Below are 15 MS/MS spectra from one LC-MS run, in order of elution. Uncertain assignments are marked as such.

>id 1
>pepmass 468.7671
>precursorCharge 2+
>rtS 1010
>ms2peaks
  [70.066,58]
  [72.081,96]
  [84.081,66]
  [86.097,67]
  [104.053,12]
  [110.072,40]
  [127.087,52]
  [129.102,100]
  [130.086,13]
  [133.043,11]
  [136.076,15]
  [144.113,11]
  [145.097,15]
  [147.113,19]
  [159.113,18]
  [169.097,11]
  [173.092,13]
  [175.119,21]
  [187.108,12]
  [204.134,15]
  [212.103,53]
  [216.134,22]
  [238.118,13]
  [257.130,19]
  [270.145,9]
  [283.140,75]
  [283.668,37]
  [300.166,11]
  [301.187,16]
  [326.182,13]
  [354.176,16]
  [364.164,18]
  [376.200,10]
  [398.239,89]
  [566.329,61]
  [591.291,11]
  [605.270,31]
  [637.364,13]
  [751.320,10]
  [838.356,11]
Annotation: {"147.113": "y1", "204.134": "y2", "301.187": "y3", "398.239": "y4", "566.329": "y6", "283.668": "y6^2+", "637.364": "y7", "300.166": "b3", "129.102": "y1-H2O", "130.086": "y1-NH3", "187.108": "y2-NH3", "212.103": "b2-NH3", "283.140": "b3-NH3", "354.176": "b4-NH3", "144.113": "a1", "169.097": "int(AP)", "70.066": "imm. P", "84.081": "imm. K-NH3"}
Assignment: (+43.01)-KGAAPAPPGK
Chance of being right: 0.99
Runners-up: none
Formula: C41H69N13O12; Calculated monoisotopic mass: 935.5189 Da; Intensity explained: 56%; Order not shown by the fragments: K1-A3, P5-A6

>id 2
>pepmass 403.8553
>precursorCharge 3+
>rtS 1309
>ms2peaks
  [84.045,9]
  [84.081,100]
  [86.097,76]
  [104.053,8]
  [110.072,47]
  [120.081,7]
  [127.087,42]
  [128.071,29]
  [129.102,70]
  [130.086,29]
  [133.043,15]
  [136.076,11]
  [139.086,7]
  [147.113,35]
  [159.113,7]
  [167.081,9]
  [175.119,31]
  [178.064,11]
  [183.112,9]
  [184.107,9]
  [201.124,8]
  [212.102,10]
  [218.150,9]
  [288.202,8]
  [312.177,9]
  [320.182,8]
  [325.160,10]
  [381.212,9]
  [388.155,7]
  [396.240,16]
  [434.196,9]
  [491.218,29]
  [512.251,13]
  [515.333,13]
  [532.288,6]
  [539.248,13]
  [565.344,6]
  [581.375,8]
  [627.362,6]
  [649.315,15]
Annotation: {"147.113": "y1", "218.150": "y2", "381.212": "y3", "512.251": "y4", "649.315": "y5", "325.160": "y5^2+", "434.196": "y7^2+", "491.218": "y9^2+", "129.102": "y1-H2O", "130.086": "y1-NH3", "201.124": "y2-NH3", "212.102": "b2-NH3", "84.081": "imm. K-NH3", "104.053": "imm. M", "110.072": "imm. H", "136.076": "imm. Y"}
Assignment: (+43.01)-GKGGSMHMYAK
Chance of being right: 0.99
Runners-up: none
Formula: C50H80N16O15S2; Calculated monoisotopic mass: 1208.5430 Da; Intensity explained: 53%; Order not shown by the fragments: G1-K2, S5-M6

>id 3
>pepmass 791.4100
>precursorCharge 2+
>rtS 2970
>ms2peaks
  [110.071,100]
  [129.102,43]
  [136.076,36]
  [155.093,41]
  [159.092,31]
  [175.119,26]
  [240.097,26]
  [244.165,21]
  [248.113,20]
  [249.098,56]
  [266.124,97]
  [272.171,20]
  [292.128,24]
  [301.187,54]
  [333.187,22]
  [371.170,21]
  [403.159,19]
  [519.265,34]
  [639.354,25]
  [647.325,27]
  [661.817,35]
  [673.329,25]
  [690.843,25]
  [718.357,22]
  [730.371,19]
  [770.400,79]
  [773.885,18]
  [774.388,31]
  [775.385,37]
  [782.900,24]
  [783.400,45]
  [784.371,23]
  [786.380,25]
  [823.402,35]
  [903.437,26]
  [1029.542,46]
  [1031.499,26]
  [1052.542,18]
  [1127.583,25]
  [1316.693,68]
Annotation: {"639.354": "y5", "1029.542": "y9", "1316.693": "y12", "266.124": "b2", "661.817": "b12^2+", "718.357": "b13^2+", "129.102": "y1-H2O", "248.113": "b2-H2O", "249.098": "b2-NH3", "782.900": "precursor-NH3^2+", "292.128": "int(GFS)", "110.071": "imm. H", "783.400": "precursor-NH3^2+ iso1"}
Assignment: HQSSIGFSVHQNLK
Chance of being right: 0.90
Runners-up: none
Formula: C69H108N22O21; Calculated monoisotopic mass: 1580.8059 Da; Intensity explained: 44%; Order not shown by the fragments: H1-Q2, S3-I5, G6-V9, H10-N12

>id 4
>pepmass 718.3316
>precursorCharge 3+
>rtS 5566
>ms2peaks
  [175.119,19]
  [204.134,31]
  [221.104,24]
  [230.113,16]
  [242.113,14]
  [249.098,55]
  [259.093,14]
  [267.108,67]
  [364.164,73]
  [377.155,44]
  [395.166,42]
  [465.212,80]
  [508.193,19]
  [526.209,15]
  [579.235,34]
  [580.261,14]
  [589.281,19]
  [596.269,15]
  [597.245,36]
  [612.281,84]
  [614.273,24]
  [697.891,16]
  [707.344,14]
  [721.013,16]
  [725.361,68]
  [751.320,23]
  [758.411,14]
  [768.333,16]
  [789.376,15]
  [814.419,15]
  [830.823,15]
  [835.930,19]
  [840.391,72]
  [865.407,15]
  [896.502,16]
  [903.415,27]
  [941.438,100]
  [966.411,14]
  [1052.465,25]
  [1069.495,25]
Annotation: {"204.134": "y2", "364.164": "y3", "465.212": "y4", "612.281": "y5", "725.361": "y6", "840.391": "y7", "941.438": "y8", "1069.495": "y9", "267.108": "b2", "395.166": "b3", "526.209": "b4", "597.245": "b5", "1052.465": "y9-NH3", "249.098": "b2-H2O", "377.155": "b3-H2O", "508.193": "b4-H2O", "579.235": "b5-H2O", "751.320": "b6-NH3", "966.411": "b9-NH3", "230.113": "int(TQ)"}
Assignment: EHQMAK(+43.01)TGGTQTDLFTC(+57.02)GK
Chance of being right: 0.99
Runners-up: none
Formula: C88H141N27O32S2; Calculated monoisotopic mass: 2151.9677 Da; Intensity explained: 73%; Order not shown by the fragments: E1-H2, K6-T10, G18-K19

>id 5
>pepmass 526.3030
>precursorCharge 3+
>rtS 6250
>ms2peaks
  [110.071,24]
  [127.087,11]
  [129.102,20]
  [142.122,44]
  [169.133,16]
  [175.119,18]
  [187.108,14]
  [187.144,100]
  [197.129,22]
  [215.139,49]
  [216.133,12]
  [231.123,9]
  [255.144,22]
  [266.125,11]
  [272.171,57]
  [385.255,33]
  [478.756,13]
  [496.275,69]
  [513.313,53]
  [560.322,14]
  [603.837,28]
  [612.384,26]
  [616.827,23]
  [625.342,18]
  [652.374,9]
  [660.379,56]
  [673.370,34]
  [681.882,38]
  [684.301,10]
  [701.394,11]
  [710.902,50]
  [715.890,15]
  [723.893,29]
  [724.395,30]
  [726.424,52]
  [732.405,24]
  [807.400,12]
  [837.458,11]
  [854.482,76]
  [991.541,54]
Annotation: {"175.119": "y1", "272.171": "y2", "385.255": "y3", "513.313": "y4", "612.384": "y5", "726.424": "y6", "854.482": "y7", "991.541": "y8", "496.275": "y8^2+", "560.322": "y9^2+", "603.837": "y10^2+", "660.379": "y11^2+", "710.902": "y12^2+", "255.144": "y2-NH3", "837.458": "y7-NH3", "129.102": "a1", "187.144": "int(TL-CO)", "197.129": "int(TL-H2O)", "215.139": "int(TL)", "216.133": "int(SK)", "266.125": "int(HQ)", "110.071": "imm. H"}
Assignment: (+43.01)-ITLSKHQNVQLPR
Chance of being right: 0.99
Runners-up: none
Formula: C68H117N23O20; Calculated monoisotopic mass: 1575.8845 Da; Intensity explained: 71%; Order not shown by the fragments: none

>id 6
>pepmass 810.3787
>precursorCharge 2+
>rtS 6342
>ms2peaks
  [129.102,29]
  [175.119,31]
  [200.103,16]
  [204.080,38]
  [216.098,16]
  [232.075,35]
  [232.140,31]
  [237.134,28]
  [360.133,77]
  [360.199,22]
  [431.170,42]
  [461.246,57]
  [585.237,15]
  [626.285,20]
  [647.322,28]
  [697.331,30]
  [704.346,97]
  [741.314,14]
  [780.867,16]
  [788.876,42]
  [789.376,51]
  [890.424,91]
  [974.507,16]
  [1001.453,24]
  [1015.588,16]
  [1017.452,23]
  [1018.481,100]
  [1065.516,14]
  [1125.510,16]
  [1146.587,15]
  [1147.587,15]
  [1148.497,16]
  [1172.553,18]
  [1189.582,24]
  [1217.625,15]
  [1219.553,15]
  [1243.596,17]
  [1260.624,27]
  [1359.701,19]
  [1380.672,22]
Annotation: {"175.119": "y1", "232.140": "y2", "360.199": "y3", "461.246": "y4", "647.322": "y5", "704.346": "y6", "890.424": "y7", "1018.481": "y8", "1189.582": "y9", "1260.624": "y10", "232.075": "b2", "360.133": "b3", "431.170": "b4", "1001.453": "y8-NH3", "1172.553": "y9-NH3", "1243.596": "y10-NH3", "204.080": "a2", "200.103": "int(AQ)"}
Assignment: C(+57.02)AQAK(+43.01)QWGWTQGR
Chance of being right: 0.99
Runners-up: none
Formula: C69H102N24O20S; Calculated monoisotopic mass: 1618.7423 Da; Intensity explained: 63%; Order not shown by the fragments: C1-A2

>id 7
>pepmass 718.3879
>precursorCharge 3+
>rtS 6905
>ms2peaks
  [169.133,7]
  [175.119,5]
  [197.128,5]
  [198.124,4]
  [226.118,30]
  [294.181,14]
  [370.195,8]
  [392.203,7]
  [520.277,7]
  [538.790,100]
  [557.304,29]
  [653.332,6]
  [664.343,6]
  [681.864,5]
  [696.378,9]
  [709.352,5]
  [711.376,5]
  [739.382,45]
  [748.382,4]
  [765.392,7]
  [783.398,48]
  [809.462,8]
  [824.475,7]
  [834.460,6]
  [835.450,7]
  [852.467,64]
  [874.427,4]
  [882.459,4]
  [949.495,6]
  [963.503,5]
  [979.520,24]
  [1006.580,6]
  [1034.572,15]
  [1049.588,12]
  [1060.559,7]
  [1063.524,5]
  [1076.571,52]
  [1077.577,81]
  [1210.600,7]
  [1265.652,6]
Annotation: {"557.304": "y6", "783.398": "y8", "392.203": "y8^2+", "882.459": "y9", "979.520": "y10", "1076.571": "y11", "538.790": "y11^2+", "739.382": "b6", "370.195": "b6^2+", "852.467": "b7", "1077.577": "b9", "765.392": "y8-H2O", "834.460": "b7-H2O", "1060.559": "b9-NH3", "824.475": "a7", "1049.588": "a9", "169.133": "int(PV-CO)", "197.128": "int(PV)", "198.124": "int(PQ-CO)", "226.118": "int(PQ)", "294.181": "int(PPV)", "520.277": "int(PPVPE)"}
Assignment: (+43.01)-RPKANELPQPPVPEPANAGK
Chance of being right: 0.90
Runners-up: none
Formula: C94H153N29O29; Calculated monoisotopic mass: 2152.1389 Da; Intensity explained: 83%; Order not shown by the fragments: R1-E6, P8-Q9, P13-E14, P15-K20

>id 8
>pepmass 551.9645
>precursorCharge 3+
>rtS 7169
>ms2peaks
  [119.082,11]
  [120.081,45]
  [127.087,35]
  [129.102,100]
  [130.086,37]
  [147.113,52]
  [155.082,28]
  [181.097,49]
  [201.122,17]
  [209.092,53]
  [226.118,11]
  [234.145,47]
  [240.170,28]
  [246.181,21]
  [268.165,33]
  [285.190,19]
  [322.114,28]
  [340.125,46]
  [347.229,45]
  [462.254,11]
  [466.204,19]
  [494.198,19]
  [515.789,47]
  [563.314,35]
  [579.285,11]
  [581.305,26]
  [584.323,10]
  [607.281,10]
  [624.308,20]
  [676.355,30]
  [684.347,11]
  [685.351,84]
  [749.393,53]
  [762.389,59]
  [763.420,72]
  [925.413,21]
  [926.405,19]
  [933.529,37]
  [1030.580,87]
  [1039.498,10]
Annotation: {"147.113": "y1", "234.145": "y2", "347.229": "y3", "462.254": "y4", "763.420": "y7", "933.529": "y9", "1030.580": "y10", "515.789": "y10^2+", "584.323": "y11^2+", "685.351": "y13^2+", "749.393": "y14^2+", "285.190": "b2", "624.308": "b5", "130.086": "y1-NH3", "676.355": "y13-H2O^2+", "268.165": "b2-NH3", "607.281": "b5-NH3", "129.102": "a1", "127.087": "int(PG-CO)", "155.082": "int(PG)", "201.122": "int(IS)", "322.114": "int(SDH-H2O)", "340.125": "int(SDH)"}
Assignment: (+43.01)-IKSDHPGISITDLSK
Chance of being right: 0.99
Runners-up: none
Formula: C71H120N20O25; Calculated monoisotopic mass: 1652.8733 Da; Intensity explained: 68%; Order not shown by the fragments: S3-D4, G7-I8, S9-T11

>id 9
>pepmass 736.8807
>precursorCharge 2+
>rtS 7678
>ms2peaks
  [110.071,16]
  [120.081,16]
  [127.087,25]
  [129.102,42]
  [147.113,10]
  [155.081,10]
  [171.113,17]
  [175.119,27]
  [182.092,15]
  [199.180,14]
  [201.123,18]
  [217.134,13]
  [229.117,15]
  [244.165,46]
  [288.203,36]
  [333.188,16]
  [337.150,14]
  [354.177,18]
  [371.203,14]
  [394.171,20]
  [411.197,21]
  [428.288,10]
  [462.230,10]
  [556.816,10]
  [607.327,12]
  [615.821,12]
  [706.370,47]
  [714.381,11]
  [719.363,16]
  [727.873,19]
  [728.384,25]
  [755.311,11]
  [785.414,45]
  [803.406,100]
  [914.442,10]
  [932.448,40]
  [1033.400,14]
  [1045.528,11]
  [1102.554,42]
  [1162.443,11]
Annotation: {"175.119": "y1", "333.188": "y3", "462.230": "y4", "803.406": "y7", "932.448": "y8", "1045.528": "y9", "1102.554": "y10", "371.203": "b3", "914.442": "y8-H2O", "354.177": "b3-NH3", "411.197": "b4-NH3", "727.873": "precursor-H2O^2+"}
Assignment: (+43.01)-QAKGLEPMLEASR
Chance of being right: 0.99
Runners-up: none
Formula: C61H105N19O21S; Calculated monoisotopic mass: 1471.7453 Da; Intensity explained: 37%; Order not shown by the fragments: Q1-K3, P7-L9, A11-S12

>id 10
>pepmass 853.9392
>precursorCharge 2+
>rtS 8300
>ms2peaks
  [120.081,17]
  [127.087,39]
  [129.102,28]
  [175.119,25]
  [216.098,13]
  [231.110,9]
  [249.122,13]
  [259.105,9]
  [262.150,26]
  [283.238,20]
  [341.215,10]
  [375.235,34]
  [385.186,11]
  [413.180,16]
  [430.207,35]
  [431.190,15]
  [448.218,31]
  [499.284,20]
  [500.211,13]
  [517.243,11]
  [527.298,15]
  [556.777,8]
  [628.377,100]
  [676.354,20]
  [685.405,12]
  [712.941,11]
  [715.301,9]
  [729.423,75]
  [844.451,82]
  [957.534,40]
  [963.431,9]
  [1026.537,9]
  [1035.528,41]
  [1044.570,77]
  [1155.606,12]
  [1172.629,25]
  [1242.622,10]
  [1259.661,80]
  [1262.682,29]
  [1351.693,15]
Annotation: {"175.119": "y1", "262.150": "y2", "375.235": "y3", "628.377": "y6", "729.423": "y7", "844.451": "y8", "957.534": "y9", "1044.570": "y10", "1172.629": "y11", "1259.661": "y12", "448.218": "b3", "1155.606": "y11-NH3", "1242.622": "y12-NH3", "430.207": "b3-H2O", "431.190": "b3-NH3", "517.243": "b4-H2O", "216.098": "int(SQ)", "120.081": "imm. F"}
Assignment: (+43.01)-EFKSQSIDTPGVISR
Chance of being right: 0.98
Runners-up: none
Formula: C73H119N21O26; Calculated monoisotopic mass: 1705.8635 Da; Intensity explained: 66%; Order not shown by the fragments: E1-K3, P10-V12

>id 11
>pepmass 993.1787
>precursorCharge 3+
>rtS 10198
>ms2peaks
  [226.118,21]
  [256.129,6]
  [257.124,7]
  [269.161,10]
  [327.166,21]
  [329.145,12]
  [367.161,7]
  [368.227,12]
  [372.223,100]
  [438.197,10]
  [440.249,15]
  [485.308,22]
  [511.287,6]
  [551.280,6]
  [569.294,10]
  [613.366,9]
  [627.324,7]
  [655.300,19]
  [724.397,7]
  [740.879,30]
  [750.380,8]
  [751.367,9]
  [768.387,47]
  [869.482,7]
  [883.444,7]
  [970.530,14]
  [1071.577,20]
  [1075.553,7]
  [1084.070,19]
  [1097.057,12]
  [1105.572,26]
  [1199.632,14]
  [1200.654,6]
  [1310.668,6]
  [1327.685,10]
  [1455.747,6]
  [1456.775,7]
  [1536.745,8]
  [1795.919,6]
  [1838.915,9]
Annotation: {"372.223": "y3", "485.308": "y4", "613.366": "y5", "869.482": "y7", "970.530": "y8", "1071.577": "y9", "1199.632": "y10", "1327.685": "y11", "1455.747": "y12", "1105.572": "y18^2+", "329.145": "b3", "655.300": "b7", "768.387": "b8", "724.397": "y6-NH3", "1310.668": "y11-NH3", "1097.057": "y18-NH3^2+", "750.380": "b8-H2O", "751.367": "b8-NH3", "226.118": "int(PQ)", "256.129": "int(PSA)", "257.124": "int(QQ)", "269.161": "int(PK(+43.01))", "327.166": "int(PSAA)", "368.227": "int(PK(+43.01)V)", "440.249": "int(PSAAI)", "627.324": "int(PK(+43.01)VMQ)"}
Assignment: AQEPSAAIPK(+43.01)VMQQQQQTTQQQLPQK
Chance of being right: 0.90
Runners-up: none
Formula: C125H209N39O43S; Calculated monoisotopic mass: 2976.5087 Da; Intensity explained: 77%; Order not shown by the fragments: A1-E3, P4-A7, P9-Q14, P24-K26

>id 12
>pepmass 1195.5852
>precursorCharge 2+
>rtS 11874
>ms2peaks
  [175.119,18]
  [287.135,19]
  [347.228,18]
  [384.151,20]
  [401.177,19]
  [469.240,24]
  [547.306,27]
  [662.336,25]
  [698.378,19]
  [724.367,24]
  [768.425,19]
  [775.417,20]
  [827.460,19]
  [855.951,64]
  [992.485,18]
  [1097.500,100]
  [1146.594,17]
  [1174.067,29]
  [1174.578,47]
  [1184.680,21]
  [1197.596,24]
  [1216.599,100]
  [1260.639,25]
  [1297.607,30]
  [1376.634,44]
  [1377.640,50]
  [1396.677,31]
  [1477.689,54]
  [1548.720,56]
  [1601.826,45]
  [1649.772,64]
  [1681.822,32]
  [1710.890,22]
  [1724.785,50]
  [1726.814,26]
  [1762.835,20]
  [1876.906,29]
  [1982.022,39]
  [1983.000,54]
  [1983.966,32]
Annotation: {"347.228": "y3", "547.306": "y5", "662.336": "y6", "775.417": "y7", "1216.599": "y11", "1376.634": "y12", "1477.689": "y13", "1548.720": "y14", "1649.772": "y15", "1762.835": "y16", "1876.906": "y17", "287.135": "b2", "401.177": "b4", "384.151": "b4-NH3", "724.367": "b7-NH3", "1377.640": "y12 iso1"}
Assignment: (+43.01)-DKGGINLTATC(+57.02)PQSELDAETVK
Chance of being right: 0.80
Runners-up: DK(+43.01)GGINLTATC(+57.02)PQSELDAETVK, 0.15

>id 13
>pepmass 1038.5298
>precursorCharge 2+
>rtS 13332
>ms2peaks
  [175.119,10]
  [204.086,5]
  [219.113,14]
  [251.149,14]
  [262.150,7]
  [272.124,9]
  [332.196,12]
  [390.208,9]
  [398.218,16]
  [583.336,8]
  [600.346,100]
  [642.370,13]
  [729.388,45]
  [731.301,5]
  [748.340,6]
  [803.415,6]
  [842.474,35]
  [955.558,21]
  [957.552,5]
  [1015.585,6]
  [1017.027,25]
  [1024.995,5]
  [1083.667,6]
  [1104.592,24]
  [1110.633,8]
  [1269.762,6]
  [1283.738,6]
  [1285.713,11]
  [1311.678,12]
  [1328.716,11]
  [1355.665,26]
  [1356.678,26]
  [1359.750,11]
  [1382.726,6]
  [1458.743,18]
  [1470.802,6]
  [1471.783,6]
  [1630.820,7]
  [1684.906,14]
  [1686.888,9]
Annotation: {"175.119": "y1", "262.150": "y2", "390.208": "y3", "600.346": "y5", "729.388": "y6", "842.474": "y7", "955.558": "y8", "1285.713": "y11", "1470.802": "y13", "1630.820": "y14"}
Assignment: (+43.01)-FALAC(+57.02)NASDKIIEPIQSR
Chance of being right: 0.98
Runners-up: none
Formula: C89H146N26O29S; Calculated monoisotopic mass: 2075.0470 Da; Intensity explained: 43%; Order not shown by the fragments: F1-A4, N6-A7, S8-K10, P14-I15

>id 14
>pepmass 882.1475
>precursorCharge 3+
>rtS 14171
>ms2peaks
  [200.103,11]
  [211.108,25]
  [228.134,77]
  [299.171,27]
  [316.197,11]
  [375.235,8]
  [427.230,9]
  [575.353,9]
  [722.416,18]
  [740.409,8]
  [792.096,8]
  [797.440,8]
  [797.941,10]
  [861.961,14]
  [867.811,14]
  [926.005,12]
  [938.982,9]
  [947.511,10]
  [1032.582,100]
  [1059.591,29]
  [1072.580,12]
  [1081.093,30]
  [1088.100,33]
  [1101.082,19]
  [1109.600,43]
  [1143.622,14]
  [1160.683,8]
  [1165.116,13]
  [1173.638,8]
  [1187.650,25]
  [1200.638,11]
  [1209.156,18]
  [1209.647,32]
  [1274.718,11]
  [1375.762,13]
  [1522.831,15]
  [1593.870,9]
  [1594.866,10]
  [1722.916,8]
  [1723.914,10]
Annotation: {"375.235": "y3", "575.353": "y5", "722.416": "y6", "1032.582": "y9", "1160.683": "y10", "1274.718": "y11", "1375.762": "y12", "1522.831": "y13", "1593.870": "y14", "797.440": "y14^2+", "1722.916": "y15", "861.961": "y15^2+", "947.511": "y16^2+", "1081.093": "y19^2+", "1109.600": "y20^2+", "1173.638": "y21^2+", "1209.156": "y22^2+", "228.134": "b2", "299.171": "b3", "427.230": "b4", "1072.580": "y19-NH3^2+", "1101.082": "y20-NH3^2+", "1165.116": "y21-NH3^2+", "1200.638": "y22-NH3^2+", "211.108": "b2-NH3", "200.103": "int(QA)", "797.941": "y14^2+ iso1", "1594.866": "y14 iso1", "1723.914": "y15 iso1"}
Assignment: VQAQGPGLK(+43.01)EAFTNKPNVFTVVTR
Chance of being right: 0.99
Runners-up: none
Formula: C118H190N34O35; Calculated monoisotopic mass: 2643.4133 Da; Intensity explained: 74%; Order not shown by the fragments: V1-Q2, P6-L8, P16-V18, T20-V21, V22-R24

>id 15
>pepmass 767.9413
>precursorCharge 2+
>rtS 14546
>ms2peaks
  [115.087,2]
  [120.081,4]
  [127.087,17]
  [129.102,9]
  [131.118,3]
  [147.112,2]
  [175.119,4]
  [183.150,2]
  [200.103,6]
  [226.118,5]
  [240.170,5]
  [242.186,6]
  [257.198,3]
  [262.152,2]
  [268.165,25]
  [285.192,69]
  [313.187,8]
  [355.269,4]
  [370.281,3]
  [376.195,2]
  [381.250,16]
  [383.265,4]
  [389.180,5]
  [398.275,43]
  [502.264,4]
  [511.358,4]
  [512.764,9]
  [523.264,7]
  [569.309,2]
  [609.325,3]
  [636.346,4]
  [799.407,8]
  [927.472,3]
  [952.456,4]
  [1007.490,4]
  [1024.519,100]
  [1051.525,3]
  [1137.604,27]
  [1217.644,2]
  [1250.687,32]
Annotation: {"175.119": "y1", "262.152": "y2", "376.195": "y3", "523.264": "y4", "636.346": "y5", "799.407": "y6", "927.472": "y7", "1024.519": "y8", "512.764": "y8^2+", "1137.604": "y9", "569.309": "y9^2+", "1250.687": "y10", "285.192": "b2", "398.275": "b3", "511.358": "b4", "1007.490": "y8-NH3", "268.165": "b2-NH3", "381.250": "b3-NH3", "129.102": "a1", "257.198": "a2", "370.281": "a3", "226.118": "int(PQ)", "242.186": "int(KI)", "355.269": "int(KIL)", "389.180": "int(PQY)", "502.264": "int(LPQY)", "120.081": "imm. F"}
Assignment: (+43.01)-IKILPQYIFNSR
Chance of being right: 0.99
Runners-up: none
Formula: C72H115N19O18; Calculated monoisotopic mass: 1533.8667 Da; Intensity explained: 87%; Order not shown by the fragments: I1-K2

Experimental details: Origin (species): Homo sapiens. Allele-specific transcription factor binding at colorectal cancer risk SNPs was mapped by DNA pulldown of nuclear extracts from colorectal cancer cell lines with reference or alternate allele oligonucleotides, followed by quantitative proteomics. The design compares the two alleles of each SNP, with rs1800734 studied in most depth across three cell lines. Conditions of this sample: strain: LoVo. The protease used was trypsin. Ion dissociation was performed by HCD.